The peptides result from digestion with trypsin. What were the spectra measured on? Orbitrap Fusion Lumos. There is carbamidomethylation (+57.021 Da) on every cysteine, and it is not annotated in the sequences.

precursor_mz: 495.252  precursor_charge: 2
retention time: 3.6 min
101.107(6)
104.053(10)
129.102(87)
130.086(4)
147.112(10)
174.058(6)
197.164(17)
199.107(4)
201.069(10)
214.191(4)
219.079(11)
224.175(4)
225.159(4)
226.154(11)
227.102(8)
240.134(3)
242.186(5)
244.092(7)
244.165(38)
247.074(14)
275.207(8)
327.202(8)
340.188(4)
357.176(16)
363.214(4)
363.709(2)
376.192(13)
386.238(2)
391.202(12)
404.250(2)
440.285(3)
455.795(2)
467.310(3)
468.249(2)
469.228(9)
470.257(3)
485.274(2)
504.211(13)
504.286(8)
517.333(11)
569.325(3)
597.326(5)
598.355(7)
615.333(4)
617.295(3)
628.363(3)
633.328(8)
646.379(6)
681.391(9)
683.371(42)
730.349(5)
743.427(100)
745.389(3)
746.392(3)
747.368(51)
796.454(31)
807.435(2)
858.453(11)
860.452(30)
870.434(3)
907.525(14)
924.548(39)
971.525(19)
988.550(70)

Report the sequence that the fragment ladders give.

Precursor: m/z 495.252; charge: 2+; neutral mass: 988.489 Da.

y series | from C-terminus | start H2O + H+ (19.018):
y1 147.112: +128.094 = K
y2 275.207: +128.095 = K
y3 404.250: +129.043 = E
y4 517.333: +113.083 = L/I
y5 646.379: +129.046 = E
y6 743.427: +97.048 = P
y7 858.453: +115.026 = D
End of the y ladder to MH+: 131.04 = M

MDPELEKK matches; calculated mass 988.490 Da. Note that the steps do not separate L from I.

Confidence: confident
Annotated peaks: 101.107 is imm(K), 104.053 is imm(M), 129.102 is y1-H2O+, 130.086 is y1-NH3+, 147.112 is y1+, 219.079 is a2+, 247.074 is b2+, 275.207 is y2+, 340.188 is internal PEL, 363.214 is y6-H2O++, 363.709 is y6-NH3++, 386.238 is y3-H2O+, 404.250 is y3+, 469.228 is internal PELE, 517.333 is y4+, 597.326 is internal PELEK, 628.363 is y5-H2O+, 646.379 is y5+, 743.427 is y6+, 858.453 is y7+